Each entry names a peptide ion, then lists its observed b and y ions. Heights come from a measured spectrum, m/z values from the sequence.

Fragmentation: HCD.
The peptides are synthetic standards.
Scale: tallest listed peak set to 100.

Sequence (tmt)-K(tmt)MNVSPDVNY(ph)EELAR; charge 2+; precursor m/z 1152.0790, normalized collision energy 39
175.119	90	y1
246.156	28	y2
359.240	41	y3
488.283	50	y4
587.428	100	b1
615.849	45	b7++
617.325	13	y5
665.384	16	b8++
718.469	35	b2
722.405	30	b9++
832.512	93	b3
843.920	15	b10++
860.355	6	y6
908.441	12	b11++
931.580	65	b4
972.963	10	b12++
974.398	19	y7
1018.612	54	b5
1073.466	90	y8
1188.493	10	y9
1230.692	47	b7
1285.546	27	y10
1329.760	8	b8
1372.578	18	y11
1471.646	7	y12

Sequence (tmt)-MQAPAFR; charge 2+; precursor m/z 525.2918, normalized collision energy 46
175.119	79	y1
245.642	1	y4++
322.187	9	y2
361.211	51	b1
393.224	3	y3
489.269	100	b2
490.277	40	y4
560.306	94	b3
561.314	30	y5
657.359	13	b4
689.373	9	y6
728.396	14	b5

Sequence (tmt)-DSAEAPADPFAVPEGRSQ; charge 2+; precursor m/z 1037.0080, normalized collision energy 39
147.076	1	y1
345.197	30	b1
390.210	2	y3
432.229	25	b2
447.231	25	y4
503.266	26	b3
576.274	2	y5
632.309	73	b4
673.326	23	y6
703.346	40	b5
772.395	6	y7
800.399	4	b6
843.432	6	y8
871.436	4	b7
986.463	33	b8
990.500	2	y9
1087.553	100	y10
1202.580	1	y11
1230.584	1	b10
1273.617	1	y12
1301.621	1	b11
1370.670	4	y13
1441.707	2	y14

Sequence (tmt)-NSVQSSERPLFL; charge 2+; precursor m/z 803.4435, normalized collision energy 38
132.102	3	y1
279.170	51	y2
344.213	92	b1
392.254	2	y3
431.245	100	b2
489.307	31	y4
530.314	76	b3
559.294	84	b8++
607.820	6	b9++
645.408	36	y5
658.372	69	b4
664.362	16	b10++
737.896	20	b11++
745.404	33	b5
774.451	10	y6
832.436	23	b6
861.483	11	y7
948.515	22	y8
961.479	31	b7
1076.573	27	y9
1117.580	3	b8
1175.642	16	y10
1262.674	25	y11

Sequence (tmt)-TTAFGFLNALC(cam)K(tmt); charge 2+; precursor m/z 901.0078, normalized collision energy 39
331.218	96	b1
376.276	99	y1
432.266	85	b2
503.303	100	b3
536.306	97	y2
649.390	39	y3
650.371	52	b4
707.393	46	b5
720.428	32	y4
834.471	34	y5
854.461	44	b6
947.555	19	y6
967.545	19	b7
1081.588	22	b8
1094.623	8	y7
1151.644	21	y8
1152.625	32	b9
1265.709	7	b10
1298.713	9	y9
1369.750	4	y10
1425.740	1	b11
1470.798	2	y11

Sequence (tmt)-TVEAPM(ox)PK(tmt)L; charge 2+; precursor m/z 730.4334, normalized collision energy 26
331.218	25	b1
430.286	25	b2
559.329	75	b3
586.413	50	y3
630.366	100	b4
664.886	75	b8++
830.501	50	y5
901.538	25	y6

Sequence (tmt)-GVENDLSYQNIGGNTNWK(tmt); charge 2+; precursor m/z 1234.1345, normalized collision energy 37
287.192	22	b1
376.276	52	y1
386.260	25	b2
515.303	27	b3
562.355	36	y2
629.346	16	b4
676.398	20	y3
744.373	100	b5
777.446	13	y4
857.457	24	b6
891.489	7	y5
944.489	25	b7
948.510	10	y6
1005.531	35	y7
1107.552	9	b8
1118.616	7	y8
1232.658	9	y9
1235.611	9	b9
1349.653	10	b10
1360.717	3	y10
1462.738	3	b11
1523.780	2	y11
1610.812	2	y12

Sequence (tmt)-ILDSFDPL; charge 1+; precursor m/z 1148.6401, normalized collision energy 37
229.155	12	y2
343.254	75	b1
344.182	2	y3
456.338	29	b2
571.365	100	b3
658.397	33	b4
805.466	11	b5
920.493	56	b6

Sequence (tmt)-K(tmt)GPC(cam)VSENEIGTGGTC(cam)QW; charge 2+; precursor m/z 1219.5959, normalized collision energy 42
205.097	15	y1
333.156	10	y2
493.186	7	y3
587.428	100	b1
644.450	32	b2
730.384	52	b9++
741.502	3	b3
786.926	6	b10++
901.533	12	b4
1000.601	13	b5
1087.633	8	b6
1216.676	11	b7
1330.719	13	b8
1459.762	9	b9

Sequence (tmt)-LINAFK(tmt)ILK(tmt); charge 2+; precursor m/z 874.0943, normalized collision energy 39
343.254	100	b1
376.276	70	y1
456.338	39	b2
480.355	7	y4++
489.360	41	y2
553.889	10	y5++
570.381	39	b3
573.376	26	b6++
589.407	11	y6++
602.444	29	y3
629.918	20	b7++
641.418	28	b4
646.429	19	y7++
686.460	22	b8++
702.971	26	y8++
788.487	31	b5
959.702	20	y4
1106.770	17	y5
1145.745	27	b6
1177.807	11	y6
1258.829	17	b7
1291.850	24	y7
1371.913	15	b8
1404.934	14	y8

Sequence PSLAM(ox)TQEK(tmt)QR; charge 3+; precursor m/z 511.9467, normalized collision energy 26
185.092	19	b2
298.176	5	b3
509.796	10	y6++
583.313	24	y7++
618.832	52	y8++
675.374	67	y9++
718.890	100	y10++

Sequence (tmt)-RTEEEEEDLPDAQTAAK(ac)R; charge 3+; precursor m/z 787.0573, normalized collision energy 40
175.119	37	y1
193.639	2	b1++
244.163	1	b2++
308.684	10	b3++
345.224	6	y2
373.206	14	b4++
386.271	7	b1
416.262	11	y3
437.727	23	b5++
487.299	20	y4
500.265	1	y9++
502.248	26	b6++
566.770	28	b7++
588.346	22	y5
616.362	5	b3
624.283	100	b8++
680.825	4	b9++
716.405	13	y6
745.404	7	b4
786.865	3	b11++
787.442	48	y7
874.447	7	b5
902.469	19	y8
987.450	2	y17++
999.522	29	y9
1003.489	5	b6
1112.606	3	y10
1132.532	6	b7
1247.559	29	b8

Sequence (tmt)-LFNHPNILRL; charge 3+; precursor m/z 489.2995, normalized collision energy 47
132.102	9	y1
288.203	23	y2
343.254	100	b1
401.287	26	y3
490.323	70	b2
514.371	13	y4
604.366	62	b3
628.414	30	y5
725.467	26	y6
741.424	4	b4